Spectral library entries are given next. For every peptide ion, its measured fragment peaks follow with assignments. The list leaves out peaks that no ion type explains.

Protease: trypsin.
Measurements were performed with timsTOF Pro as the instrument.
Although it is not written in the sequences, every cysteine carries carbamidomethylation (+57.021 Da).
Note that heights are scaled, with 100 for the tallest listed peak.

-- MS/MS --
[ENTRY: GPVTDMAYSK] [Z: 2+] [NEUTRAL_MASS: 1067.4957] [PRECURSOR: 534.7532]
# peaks
[348.12, 16] = int(TDM) / [397.20, 24] = y3 / [419.16, 22] = int(TDMA) / [453.18, 7] = int(MAYS) / [468.25, 13] = y4 / [470.23, 15] = b5 / [525.75, 14] = precursor-H2O++ / [581.28, 5] = y5-H2O / [599.28, 48] = y5 / [714.31, 44] = y6 /
[815.35, 100] = y7 / [914.42, 23] = y8
Confidence: 0.99